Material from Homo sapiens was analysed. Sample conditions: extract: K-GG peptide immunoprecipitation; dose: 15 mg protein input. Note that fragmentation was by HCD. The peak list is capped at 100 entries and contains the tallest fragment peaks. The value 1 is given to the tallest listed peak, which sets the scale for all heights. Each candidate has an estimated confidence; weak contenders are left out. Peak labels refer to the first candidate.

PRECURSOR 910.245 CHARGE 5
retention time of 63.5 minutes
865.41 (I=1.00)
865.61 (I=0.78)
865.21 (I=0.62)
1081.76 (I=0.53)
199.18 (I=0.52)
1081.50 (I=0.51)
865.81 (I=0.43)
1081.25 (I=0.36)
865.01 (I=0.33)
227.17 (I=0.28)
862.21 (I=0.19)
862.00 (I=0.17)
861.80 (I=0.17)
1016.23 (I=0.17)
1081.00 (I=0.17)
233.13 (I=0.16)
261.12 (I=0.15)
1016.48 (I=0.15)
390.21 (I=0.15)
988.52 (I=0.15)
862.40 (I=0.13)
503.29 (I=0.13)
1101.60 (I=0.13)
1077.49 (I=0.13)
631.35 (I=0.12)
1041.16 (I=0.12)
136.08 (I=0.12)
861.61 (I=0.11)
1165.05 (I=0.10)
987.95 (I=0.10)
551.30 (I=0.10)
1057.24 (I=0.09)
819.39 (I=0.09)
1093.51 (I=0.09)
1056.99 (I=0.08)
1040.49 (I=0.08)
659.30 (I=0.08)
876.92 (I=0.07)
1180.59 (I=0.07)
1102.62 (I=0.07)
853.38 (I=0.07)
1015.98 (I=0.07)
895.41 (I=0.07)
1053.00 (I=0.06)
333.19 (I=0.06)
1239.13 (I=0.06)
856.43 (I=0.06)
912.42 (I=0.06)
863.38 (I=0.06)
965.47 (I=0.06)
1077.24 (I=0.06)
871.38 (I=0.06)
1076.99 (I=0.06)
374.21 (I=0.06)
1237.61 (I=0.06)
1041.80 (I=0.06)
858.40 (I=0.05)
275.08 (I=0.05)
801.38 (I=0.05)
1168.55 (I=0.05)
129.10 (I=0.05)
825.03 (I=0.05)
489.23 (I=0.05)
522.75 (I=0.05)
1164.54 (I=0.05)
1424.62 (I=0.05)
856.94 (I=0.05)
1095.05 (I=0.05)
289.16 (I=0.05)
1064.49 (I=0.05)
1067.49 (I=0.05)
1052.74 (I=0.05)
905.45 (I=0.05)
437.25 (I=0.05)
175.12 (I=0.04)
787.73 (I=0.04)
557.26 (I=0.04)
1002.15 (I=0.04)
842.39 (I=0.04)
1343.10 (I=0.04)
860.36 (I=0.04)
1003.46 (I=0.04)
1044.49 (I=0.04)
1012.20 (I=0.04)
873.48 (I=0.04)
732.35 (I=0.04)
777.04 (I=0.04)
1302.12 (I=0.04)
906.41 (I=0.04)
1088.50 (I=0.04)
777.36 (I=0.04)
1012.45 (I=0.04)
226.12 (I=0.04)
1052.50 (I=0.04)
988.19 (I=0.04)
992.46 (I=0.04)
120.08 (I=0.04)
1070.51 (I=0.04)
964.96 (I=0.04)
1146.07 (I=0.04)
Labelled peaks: y2 +RN at 289.16; y7 at 873.48; y7(2+) at 437.25; y8 +D at 988.52; y9 +L at 1101.60; y9(2+) at 551.30; y21(2+) at 1180.59; y26(3+) at 1002.15; y27(3+) +D at 1040.49; y38(5+) at 865.01; b2 +IL at 227.17; a2 at 199.18; immonium Y at 136.08; y38(5+) iso1 at 865.21; y38(5+) iso2 at 865.41; y38(5+) iso3 at 865.61
Peptide matches: {"ILPYLDKDSPQSADC(cam)NQEIATSHNIVYC(cam)GGVLDKQITNRN": "60%", "something else": "40%"}